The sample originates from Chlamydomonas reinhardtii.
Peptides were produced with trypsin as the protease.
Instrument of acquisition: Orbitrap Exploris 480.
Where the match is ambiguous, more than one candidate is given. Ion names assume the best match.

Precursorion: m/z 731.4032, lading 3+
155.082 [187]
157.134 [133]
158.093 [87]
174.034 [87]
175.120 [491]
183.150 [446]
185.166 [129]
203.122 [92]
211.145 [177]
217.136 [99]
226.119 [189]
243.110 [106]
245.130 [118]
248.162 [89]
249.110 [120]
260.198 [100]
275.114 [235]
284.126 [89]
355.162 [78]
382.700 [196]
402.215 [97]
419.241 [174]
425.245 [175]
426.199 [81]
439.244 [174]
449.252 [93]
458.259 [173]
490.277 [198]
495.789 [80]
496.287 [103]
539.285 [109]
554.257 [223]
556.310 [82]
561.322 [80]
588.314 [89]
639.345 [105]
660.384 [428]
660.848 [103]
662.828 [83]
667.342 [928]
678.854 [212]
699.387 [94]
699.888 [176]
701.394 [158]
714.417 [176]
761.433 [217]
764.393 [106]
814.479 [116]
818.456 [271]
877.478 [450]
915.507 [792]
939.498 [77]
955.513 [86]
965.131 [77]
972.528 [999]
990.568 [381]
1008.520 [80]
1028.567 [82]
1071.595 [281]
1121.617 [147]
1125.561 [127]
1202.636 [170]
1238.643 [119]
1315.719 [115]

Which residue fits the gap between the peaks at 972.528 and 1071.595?
A difference of 99.067 is observed; it matches valine (V), residue mass 99.068.

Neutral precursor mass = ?
2191.188 Da, the result of (m/z minus 1.00728) times 3.

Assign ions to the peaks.
y(1)+ (175.120); y(3)+ (419.241); y(4)+ (490.277); y(6)+ (660.384); y(7)+ (761.433); y(8)+ (818.456); y(9)+ (915.507); y(9)++ (458.259); y(10)+ (972.528); y(11)+ (1071.595); y(12)+ (1202.636); y(13)+ (1315.719); b(2)+ (211.145); b(6)+ (539.285); b(7)+ (667.342); b(8)+ (764.393); b(9)+ (877.478); b(10)+ (990.568); b(11)+ (1121.617); y(1)-NH3+ (158.093); y(3)-NH3+ (402.215); y(9)-H2O++ (449.252); y(10)-NH3+ (955.513); a(2)+ (183.150); a(7)+ (639.345); int(GP) (155.082); int(PF-CO) (217.136); int(QP) (226.119); int(PF) (245.130); int(PAD) (284.126); int(PADA) (355.162); int(PADAA) (426.199); int(PADAAQ) (554.257)

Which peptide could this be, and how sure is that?
* LPADAAQPIIMVGPGTGLAPFR | 0.98

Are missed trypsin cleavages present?
Missed cleavages: none.